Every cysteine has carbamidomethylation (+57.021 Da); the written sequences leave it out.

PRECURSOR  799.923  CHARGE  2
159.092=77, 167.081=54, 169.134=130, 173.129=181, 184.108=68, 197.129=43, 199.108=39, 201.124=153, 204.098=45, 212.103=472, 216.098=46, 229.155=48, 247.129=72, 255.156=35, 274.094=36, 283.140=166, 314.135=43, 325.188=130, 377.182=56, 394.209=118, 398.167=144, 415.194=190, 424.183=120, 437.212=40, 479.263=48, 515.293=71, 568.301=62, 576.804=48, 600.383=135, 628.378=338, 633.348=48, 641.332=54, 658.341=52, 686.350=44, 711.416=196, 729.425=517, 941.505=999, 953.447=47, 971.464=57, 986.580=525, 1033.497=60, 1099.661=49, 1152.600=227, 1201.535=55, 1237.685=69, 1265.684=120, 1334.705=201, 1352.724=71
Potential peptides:
1) SARTVITPDPNLSID (confidence 0.99)
Elemental formula: C68H115N19O25
Calculated mass: 1597.8312 Da
Intensity explained: 67%
Protein: DNA-directed RNA polymerase II subunit RPB1 (Polr2a, P08775)
Position in protein: 362-376
Residues whose order the peaks leave open: S1-V5, P8-D9, P10-N11, I14-D15
Peak labels:
ion	m/z
int TV-CO	173.13
int PN-CO	184.11
int TP	199.11
int TV	201.12
int PN	212.10
y2	247.13
int TPD	314.14
int PNL	325.19
int PDPN	424.18
b5	515.29
b11²⁺	576.80
a6	600.38
b6	628.38
b12²⁺	633.35
y6	658.34
b7-H2O	711.42
b7	729.43
b9	941.51
y9	971.46
b11	1152.60
a12	1237.69
b12	1265.68
b13-H2O	1334.71
b13	1352.72

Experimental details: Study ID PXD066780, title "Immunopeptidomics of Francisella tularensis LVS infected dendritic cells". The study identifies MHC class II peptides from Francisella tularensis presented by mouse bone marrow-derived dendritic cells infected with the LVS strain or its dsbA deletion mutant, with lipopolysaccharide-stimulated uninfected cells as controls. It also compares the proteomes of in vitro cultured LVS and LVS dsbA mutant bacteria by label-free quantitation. Protease: none. Instrument | Q Exactive.